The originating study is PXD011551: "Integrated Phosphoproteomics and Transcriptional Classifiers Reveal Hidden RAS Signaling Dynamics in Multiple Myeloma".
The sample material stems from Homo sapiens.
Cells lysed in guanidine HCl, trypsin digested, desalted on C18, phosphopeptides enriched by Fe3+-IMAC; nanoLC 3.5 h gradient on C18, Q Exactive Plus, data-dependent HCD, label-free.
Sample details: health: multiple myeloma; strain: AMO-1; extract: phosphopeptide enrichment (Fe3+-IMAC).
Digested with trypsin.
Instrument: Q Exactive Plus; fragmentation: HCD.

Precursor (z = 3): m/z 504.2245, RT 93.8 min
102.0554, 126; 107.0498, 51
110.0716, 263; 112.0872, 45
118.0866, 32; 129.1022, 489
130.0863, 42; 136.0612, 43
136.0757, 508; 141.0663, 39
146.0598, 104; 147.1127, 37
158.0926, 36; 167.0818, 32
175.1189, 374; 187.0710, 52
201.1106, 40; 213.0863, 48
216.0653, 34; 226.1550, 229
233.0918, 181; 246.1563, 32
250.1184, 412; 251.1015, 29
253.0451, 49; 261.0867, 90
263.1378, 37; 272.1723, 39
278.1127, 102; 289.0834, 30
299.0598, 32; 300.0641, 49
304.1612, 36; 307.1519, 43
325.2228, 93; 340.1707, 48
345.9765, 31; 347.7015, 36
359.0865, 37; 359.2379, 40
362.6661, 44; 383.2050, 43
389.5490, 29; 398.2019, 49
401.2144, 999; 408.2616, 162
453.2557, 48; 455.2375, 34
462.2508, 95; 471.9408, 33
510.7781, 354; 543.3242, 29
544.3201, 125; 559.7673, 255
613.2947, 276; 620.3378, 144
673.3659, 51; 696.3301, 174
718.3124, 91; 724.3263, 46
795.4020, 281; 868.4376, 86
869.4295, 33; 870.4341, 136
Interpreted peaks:
y1 +R	175.1189
y2 +E	304.1612
y3 +P	401.2144
y3^2	201.1106
y5 +PD	613.2947
y5^2	307.1519
y9^2	559.7673
b2 +NY	278.1127
y1-17	158.0926
y3-18	383.2050
y6-98	696.3301
y7-98	795.4020
y7-98^2	398.2019
y8-98^2	462.2508
y9-98^2	510.7781
b2-17	261.0867
a2	250.1184
DP internal	213.0863
PK internal	226.1550
PKV internal	325.2228
PKVT(ph)PD internal	718.3124
E immonium	102.0554
R-17 immonium	112.0872
Y immonium	136.0757
Peptide: NYDPKVT(ph)PDPER 0.99
Modified residues: phosphorylation on T7
Formula: C62H96N17O25P
Calculated monoisotopic mass: 1509.6501 Da
Mass error: +1.0 ppm
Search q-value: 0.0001
Protein: Signal recognition particle subunit SRP72 (SRP72, O76094)
Position in protein: 565-576
Taxon: Homo sapiens
Observed mass: 1509.652 Da
Order taken from the database: N1-Y2, P4-T7, P8-D9